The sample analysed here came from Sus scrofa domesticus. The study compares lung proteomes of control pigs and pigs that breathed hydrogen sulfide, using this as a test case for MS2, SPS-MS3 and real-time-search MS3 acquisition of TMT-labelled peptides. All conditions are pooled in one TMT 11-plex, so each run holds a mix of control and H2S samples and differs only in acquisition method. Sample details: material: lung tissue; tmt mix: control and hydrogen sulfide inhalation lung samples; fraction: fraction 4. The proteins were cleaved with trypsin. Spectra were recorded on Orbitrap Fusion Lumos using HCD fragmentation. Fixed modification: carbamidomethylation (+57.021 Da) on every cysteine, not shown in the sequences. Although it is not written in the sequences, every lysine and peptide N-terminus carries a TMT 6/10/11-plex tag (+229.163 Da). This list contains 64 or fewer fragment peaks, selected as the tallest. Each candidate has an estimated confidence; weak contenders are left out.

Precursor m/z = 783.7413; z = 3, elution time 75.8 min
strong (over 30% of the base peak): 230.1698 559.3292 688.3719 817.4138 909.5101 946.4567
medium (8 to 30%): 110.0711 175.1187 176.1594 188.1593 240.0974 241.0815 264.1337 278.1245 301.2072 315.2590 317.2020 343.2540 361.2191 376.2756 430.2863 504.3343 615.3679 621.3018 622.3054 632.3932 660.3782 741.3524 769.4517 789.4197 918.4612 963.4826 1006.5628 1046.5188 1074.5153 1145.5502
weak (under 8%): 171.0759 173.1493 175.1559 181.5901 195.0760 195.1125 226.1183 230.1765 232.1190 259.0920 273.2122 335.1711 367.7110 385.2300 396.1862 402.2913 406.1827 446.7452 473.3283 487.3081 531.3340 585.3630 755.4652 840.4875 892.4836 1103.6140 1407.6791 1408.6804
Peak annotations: 376.2756 is y1 +K, 504.3343 is y2 +Q, 632.3932 is y3 +Q, 769.4517 is y4 +H, 385.2300 is y4^2+, 840.4875 is y5 +A, 909.5101 is y6 +S[-18.0106], 1006.5628 is y7 +P, 1103.6140 is y8 +P, 317.2020 is b1 +S, 430.2863 is b2 +L, 559.3292 is b3 +E, 688.3719 is b4 +E, 817.4138 is b5 +E, 946.4567 is b6 +E, 1074.5153 is b7 +Q, 1145.5502 is b8 +A, 487.3081 is y2-NH3, 615.3679 is y3-NH3, 892.4836 is y6-NH3, 446.7452 is y6-NH3^2+, 402.2913 is a2, 531.3340 is a3, 660.3782 is a4, 789.4197 is a5, 918.4612 is a6, 1046.5188 is a7, 195.1125 is PP internal, 241.0815 is EE-H2O internal, 259.0920 is EE internal, 264.1337 is PPS[-18.0106] internal, 278.1245 is S[-18.0106]AH internal, 335.1711 is PPS[-18.0106]A internal, 406.1827 is S[-18.0106]AHQ internal, 110.0711 is imm(H), 230.1698 is intact tag
Likeliest peptide: SLEEEEQATPPS[-18.0106]AHQQK
Est. probability: 90%
Modified residues: dehydration on S12; Molecular formula: C95[13C]8H163N25[15N]2O35; Calculated mass: 2348.2014 Da; Precursor error: +0.3 ppm; Share of listed intensity explained: 74%; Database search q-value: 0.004; Source protein: Nestin (NES, I3LNY6); Species: Sus scrofa; Neutral mass: 2348.202 Da; Order taken from the database: none